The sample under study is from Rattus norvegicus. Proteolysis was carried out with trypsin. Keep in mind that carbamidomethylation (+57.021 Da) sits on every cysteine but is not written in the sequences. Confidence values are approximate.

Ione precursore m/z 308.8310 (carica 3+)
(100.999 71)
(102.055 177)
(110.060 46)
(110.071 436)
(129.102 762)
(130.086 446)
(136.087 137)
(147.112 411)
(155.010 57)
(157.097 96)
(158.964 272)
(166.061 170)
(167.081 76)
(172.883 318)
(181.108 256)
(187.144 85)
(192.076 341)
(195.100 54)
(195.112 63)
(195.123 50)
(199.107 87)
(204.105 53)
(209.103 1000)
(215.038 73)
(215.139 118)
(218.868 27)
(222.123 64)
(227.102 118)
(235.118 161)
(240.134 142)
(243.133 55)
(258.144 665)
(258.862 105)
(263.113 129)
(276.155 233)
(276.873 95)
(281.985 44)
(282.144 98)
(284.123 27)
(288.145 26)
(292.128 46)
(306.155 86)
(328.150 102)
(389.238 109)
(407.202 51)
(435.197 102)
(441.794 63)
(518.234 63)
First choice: AHPETLEK
Reliability: firm, 98%
Modified residues: none | Matched intensity: 68% | Backbone bonds with an ion: 6 of 7 | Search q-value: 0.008 | Protein: Myoglobin (Mb, Q9QZ76) | Residues: 36-43 | Observed mass: 923.471 Da
Fragment annotation: 102.055 = immonium E | 110.071 = immonium H | 129.102 = y1-H2O | 130.086 = y1-NH3 | 147.112 = y1 | 181.108 = a2 | 187.144 = internal TL-CO | 195.123 = y3^2 | 199.107 = internal PE-CO | 209.103 = b2 | 215.139 = internal TL | 227.102 = internal PE | 235.118 = internal HP | 243.133 = internal LE | 258.144 = y2-H2O | 276.155 = y2 | 288.145 = b3-H2O | 306.155 = b3 | 328.150 = internal PET | 389.238 = y3 | 407.202 = a4 | 435.197 = b4 | 518.234 = b5-H2O